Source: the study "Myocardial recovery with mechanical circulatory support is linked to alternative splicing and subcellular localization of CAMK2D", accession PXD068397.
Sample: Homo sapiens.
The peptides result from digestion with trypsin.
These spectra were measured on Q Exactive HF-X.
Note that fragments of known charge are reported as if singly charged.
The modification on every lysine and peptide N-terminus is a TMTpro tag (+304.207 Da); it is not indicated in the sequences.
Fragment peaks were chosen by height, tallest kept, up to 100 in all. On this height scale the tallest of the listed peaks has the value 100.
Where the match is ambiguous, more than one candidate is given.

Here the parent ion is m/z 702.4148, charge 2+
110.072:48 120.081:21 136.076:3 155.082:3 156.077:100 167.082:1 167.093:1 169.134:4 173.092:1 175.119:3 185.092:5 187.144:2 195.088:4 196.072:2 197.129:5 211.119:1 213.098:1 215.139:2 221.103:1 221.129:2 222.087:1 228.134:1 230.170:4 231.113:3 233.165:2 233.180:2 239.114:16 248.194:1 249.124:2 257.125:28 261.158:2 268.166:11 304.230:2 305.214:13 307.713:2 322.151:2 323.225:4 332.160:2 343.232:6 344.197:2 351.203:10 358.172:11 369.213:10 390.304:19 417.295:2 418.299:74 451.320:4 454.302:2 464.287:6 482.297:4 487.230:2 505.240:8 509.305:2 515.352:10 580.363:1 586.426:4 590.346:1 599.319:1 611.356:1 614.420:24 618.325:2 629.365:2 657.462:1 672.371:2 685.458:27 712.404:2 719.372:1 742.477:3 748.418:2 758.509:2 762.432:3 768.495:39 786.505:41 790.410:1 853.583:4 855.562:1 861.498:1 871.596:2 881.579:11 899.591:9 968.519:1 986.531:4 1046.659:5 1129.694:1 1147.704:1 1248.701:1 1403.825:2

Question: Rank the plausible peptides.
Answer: LPVATIFTTH [99%]

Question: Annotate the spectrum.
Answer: 156.077 y1, 418.299 b1, 110.072 Imm-H, 786.505 b5, 768.495 b5-H2O, 257.125 y2, 685.458 b4, 614.420 b3, 120.081 Imm-F, 390.304 a1, 239.114 y2-H2O, 305.214 intact tag, 881.579 b6-H2O, 358.172 y3, 268.166 int(PVA), 515.352 b2, 369.213 int(PVAT), 899.591 b6, 505.240 y4, 1046.659 b7, 197.129 int(PV), 586.426 a3, 169.134 int(PV-CO), 482.297 int(PVATI), 986.531 y9, 231.113 int(FT-H2O), 155.082 int(AT-H2O), 187.144 int(TI-CO), 215.139 int(TI), 871.596 a6, 249.124 int(FT), 487.230 y4-H2O, 261.158 int(IF), 618.325 y5, 1403.825 prec, 221.129 int(FT-CO), 758.509 a5, 629.365 int(PVATIF), 233.165 int(IF-CO), 1129.694 b8-H2O, 719.372 y6, 657.462 a4, 790.410 y7, 1147.704 b8, 968.519 y9-H2O, 173.092 int(AT)

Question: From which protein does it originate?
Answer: Glycogen [starch] synthase, muscle (GYS1, P13807), residues 196 to 205.

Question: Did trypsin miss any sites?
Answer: None.

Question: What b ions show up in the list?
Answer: b1, b2, b3, b4, b5, b6, b7 and b8.

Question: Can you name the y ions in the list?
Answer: y1, y2, y3, y4, y5, y6, y7 and y9.